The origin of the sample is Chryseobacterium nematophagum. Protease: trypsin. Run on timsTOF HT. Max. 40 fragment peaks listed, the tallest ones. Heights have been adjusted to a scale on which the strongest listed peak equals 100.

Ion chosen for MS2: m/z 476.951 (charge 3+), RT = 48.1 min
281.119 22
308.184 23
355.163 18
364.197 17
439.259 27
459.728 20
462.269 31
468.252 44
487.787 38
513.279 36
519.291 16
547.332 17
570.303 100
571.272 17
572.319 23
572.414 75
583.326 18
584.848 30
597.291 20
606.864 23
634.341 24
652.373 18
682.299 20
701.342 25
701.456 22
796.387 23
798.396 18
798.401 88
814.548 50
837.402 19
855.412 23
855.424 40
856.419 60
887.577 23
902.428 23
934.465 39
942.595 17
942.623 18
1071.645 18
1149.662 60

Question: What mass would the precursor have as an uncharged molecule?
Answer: 1427.831 Da, from (m/z − 1.00728) × 3.

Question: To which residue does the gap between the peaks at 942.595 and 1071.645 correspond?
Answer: The gap equals 129.050 and corresponds to glutamate (E), which has a residue mass of 129.043.

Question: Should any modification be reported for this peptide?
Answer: No, nothing to report.

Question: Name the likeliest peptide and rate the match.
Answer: IFPEQLEALIKK, probability 99%

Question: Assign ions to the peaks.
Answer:
  572.414 y5
  701.456 y6
  814.548 y7
  942.595 y8
  1071.645 y9
  584.848 y10++
  439.259 y11+++